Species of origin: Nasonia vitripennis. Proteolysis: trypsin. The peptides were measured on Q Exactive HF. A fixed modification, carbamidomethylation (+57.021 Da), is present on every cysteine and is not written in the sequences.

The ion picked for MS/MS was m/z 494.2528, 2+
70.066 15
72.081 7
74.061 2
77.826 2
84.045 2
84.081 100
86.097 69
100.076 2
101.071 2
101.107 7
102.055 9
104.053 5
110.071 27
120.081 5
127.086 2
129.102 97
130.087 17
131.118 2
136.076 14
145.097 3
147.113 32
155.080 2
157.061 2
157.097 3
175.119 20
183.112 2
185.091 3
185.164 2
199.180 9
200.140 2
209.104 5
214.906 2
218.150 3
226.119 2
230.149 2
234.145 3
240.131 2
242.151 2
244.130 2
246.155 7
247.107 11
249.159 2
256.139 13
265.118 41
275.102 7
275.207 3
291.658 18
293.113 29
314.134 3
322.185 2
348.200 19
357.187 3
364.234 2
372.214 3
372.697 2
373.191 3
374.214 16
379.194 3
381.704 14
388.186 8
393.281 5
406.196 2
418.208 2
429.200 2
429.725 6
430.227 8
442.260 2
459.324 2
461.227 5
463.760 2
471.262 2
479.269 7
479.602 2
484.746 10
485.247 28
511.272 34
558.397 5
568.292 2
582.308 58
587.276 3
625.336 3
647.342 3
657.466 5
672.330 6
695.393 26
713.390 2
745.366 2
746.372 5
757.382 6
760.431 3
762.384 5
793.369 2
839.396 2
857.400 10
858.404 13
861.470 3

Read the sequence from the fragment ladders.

The neutral mass calculated from the precursor m/z 494.2528 and charge 2+ is 986.491 Da.

y ions: C-terminus first, starting mass water plus a proton (19.018):
y1 175.119: +156.101 = R
y2 246.155: +71.036 = A
y3 374.214: +128.059 = Q
y4 511.272: +137.058 = H
y5 582.308: +71.036 = A
y6 695.393: +113.085 = L/I
Remaining mass between the last y ion and MH+: 292.11 = a gap (could be E + Y, in either order)

b series | from N-terminus | start H+ (1.007):
b2 293.113: +292.106 = a gap (could be E + Y, in either order)
b3 406.196: +113.083 = L/I

Combined: [292.106 Da]LAHQAR. These steps give only the mass of each gap. L is written for L/I.

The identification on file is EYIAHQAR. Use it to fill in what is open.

Gap 292.106 -> EY (292.106)
Total: 986.493 Da calculated, 986.491 Da from the precursor.

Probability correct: 99%
Matched peaks: 175.12: y(1) | 246.16: y(2) | 374.21: y(3) | 511.27: y(4) | 256.14: y(4)^2 | 582.31: y(5) | 291.66: y(5)^2 | 695.39: y(6) | 348.20: y(6)^2 | 293.11: b(2) | 406.20: b(3) | 357.19: y(3)-NH3 | 275.10: b(2)-H2O | 388.19: b(3)-H2O | 102.06: a(1) | 265.12: a(2) | 485.25: parent-H2O^2 | 209.10: int. AH | 322.19: int. IAH | 84.05: immonium E-H2O | 86.10: immonium L/I | 101.07: immonium Q | 110.07: immonium H | 136.08: immonium Y